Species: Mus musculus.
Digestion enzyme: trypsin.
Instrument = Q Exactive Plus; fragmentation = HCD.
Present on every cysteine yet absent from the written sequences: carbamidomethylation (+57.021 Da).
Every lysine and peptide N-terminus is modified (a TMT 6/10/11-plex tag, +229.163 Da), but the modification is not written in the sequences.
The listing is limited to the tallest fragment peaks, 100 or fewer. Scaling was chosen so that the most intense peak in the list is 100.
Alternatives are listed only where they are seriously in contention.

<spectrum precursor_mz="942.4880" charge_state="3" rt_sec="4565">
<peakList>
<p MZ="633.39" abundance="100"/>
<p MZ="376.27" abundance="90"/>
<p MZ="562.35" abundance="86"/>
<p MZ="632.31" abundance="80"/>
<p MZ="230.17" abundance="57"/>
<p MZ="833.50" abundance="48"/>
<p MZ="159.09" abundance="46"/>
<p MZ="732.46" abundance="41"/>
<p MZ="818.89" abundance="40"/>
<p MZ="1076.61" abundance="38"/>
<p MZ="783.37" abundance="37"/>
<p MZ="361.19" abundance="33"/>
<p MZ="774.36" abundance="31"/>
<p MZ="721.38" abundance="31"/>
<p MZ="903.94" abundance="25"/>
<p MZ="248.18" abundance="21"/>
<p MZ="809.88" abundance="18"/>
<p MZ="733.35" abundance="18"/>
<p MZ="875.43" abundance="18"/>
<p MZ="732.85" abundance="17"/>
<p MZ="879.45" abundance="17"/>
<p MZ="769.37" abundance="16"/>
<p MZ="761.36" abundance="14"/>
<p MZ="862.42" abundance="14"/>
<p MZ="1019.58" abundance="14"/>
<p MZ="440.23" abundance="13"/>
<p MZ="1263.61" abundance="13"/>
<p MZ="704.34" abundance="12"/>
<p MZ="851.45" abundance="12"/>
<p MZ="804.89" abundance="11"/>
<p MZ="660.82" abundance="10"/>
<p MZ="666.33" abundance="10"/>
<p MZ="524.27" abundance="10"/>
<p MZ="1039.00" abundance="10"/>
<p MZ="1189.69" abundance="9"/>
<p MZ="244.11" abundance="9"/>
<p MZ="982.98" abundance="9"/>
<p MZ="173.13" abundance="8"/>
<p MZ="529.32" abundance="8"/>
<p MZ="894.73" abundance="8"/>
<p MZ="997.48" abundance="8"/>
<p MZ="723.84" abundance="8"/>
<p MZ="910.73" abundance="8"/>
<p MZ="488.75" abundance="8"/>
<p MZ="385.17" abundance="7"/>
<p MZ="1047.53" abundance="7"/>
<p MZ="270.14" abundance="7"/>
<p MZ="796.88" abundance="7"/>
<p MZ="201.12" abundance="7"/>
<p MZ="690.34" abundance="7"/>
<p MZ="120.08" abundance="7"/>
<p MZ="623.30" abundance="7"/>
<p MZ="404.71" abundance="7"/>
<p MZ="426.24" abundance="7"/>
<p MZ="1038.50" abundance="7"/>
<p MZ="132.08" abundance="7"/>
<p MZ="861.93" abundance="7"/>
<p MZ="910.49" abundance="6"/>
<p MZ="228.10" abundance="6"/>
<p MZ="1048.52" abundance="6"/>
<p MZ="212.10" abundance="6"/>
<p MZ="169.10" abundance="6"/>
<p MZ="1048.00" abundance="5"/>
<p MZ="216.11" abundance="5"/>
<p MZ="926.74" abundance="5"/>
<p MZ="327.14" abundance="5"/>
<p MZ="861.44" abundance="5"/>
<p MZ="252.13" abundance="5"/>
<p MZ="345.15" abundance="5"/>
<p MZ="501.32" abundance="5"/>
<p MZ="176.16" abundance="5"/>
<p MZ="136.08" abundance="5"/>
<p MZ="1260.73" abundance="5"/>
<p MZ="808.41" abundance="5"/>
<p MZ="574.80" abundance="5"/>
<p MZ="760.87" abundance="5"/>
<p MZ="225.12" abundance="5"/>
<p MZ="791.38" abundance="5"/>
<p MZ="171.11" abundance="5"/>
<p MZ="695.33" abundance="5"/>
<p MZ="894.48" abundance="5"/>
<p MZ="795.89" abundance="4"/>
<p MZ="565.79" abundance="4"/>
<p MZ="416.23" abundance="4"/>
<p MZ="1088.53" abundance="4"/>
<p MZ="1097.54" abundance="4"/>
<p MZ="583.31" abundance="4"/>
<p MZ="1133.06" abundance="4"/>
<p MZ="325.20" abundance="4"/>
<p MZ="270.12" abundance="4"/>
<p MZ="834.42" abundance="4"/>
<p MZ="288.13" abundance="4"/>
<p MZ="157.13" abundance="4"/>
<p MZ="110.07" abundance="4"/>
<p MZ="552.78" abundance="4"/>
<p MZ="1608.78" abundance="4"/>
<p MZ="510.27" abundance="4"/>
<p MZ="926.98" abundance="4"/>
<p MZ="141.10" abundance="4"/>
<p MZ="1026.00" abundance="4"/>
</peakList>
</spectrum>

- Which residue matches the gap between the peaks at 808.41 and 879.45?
  The difference is 71.04, which corresponds to alanine (A), residue mass 71.04.

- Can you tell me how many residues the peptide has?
  Residue count: 23.

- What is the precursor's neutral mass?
  Neutral mass = 3 × (m/z − 1.00728) = 2824.442 Da.

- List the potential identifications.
  GRYDSAPATDGSGTALGWTVAWK (0.99)

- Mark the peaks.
  633.39: y3; 376.27: y1; 562.35: y2; 632.31: b10²⁺; 230.17: intact tag; 833.50: y5; 159.09: Imm-W; 732.46: y4; 818.89: b15²⁺; 1076.61: y7; 783.37: b14²⁺; 361.19: b4²⁺; 774.36: b14-H2O²⁺; 721.38: b4; 903.94: b17²⁺; 809.88: b15-H2O²⁺; 733.35: b13²⁺ M+1; 875.43: b16²⁺; 732.85: b13²⁺; 879.45: b6; 862.42: b6-NH3; 1019.58: y6; 440.23: b6²⁺; 1263.61: b10; 704.34: b12²⁺; 851.45: a6; 660.82: b11²⁺; 524.27: b8²⁺; 1039.00: b19-NH3²⁺; 1189.69: y8; 244.11: internal-GW; 173.13: internal-TV-CO; 723.84: b13-H2O²⁺; 488.75: b7²⁺; 385.17: internal-PATD; 1047.53: b8; 270.14: internal-PAT; 201.12: internal-TV; 623.30: b10-H2O²⁺; 404.71: b5²⁺; 1038.50: b19-H2O²⁺; 169.10: internal-AP; 216.11: internal-GW-CO; 327.14: internal-GWT-H2O; 861.44: b6-H2O; 252.13: internal-PAT-H2O; 345.15: internal-GWT; 136.08: Imm-Y; 1260.73: y9; 808.41: b5; 574.80: b9²⁺; 791.38: b5-NH3; 171.11: internal-LG; 695.33: b12-H2O²⁺; 565.79: b9-H2O²⁺; 1088.53: b20-NH3²⁺; 270.12: internal-WT-H2O; 288.13: internal-WT; 141.10: internal-AP-CO

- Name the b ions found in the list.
  b4, b5, b6, b7, b8, b9, b10, b11, b12, b13, b14, b15, b16 and b17.

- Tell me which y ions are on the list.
  y1, y2, y3, y4, y5, y6, y7, y8 and y9.

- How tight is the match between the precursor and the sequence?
  The m/z calculates to 942.4923, so the error is -4.5 ppm.

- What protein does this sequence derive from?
  Streptavidin (P22629, Streptomyces avidinii), residues 82 to 104.